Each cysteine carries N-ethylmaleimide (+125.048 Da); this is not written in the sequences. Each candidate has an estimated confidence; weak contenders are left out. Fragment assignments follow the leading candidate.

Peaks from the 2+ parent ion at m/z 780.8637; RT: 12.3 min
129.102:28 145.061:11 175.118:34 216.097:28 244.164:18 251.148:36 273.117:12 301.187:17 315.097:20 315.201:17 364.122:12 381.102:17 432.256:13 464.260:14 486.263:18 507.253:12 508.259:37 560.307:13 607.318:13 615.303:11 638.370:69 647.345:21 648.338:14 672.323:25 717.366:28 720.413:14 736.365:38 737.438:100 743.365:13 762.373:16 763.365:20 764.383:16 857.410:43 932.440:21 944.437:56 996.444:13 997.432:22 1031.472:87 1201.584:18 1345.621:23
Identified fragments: 244.164 = y2, 301.187 = y3, 486.263 = y5, 615.303 = y6, 672.323 = y7, 743.365 = y8, 857.410 = y10, 944.437 = y11, 1031.472 = y12, 1201.584 = y14, 1345.621 = y16, 216.097 = b2, 273.117 = b3, 129.102 = y1-H2O
Putative IDs:
* SQGSGLSSGGAGEGQGPK (99%)
Modified residues: none; Elemental formula: C61H101N21O27; Mass error: -3.0 ppm; Intensity explained: 38%; Bond coverage: 12 of 17; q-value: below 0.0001; Order taken from the database: S1-Q2, G5-L6, G14-Q15, P17-K18

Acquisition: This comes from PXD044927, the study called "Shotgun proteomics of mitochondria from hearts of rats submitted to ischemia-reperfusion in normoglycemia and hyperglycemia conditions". Species: Rattus norvegicus. The sample: material: cardiac mitochondria; treatment: ex vivo ischemia-reperfusion; medium: hyperglycemic Krebs-Henseleit buffer. The enzyme used for digestion was trypsin. The instrument used was Q Exactive HF.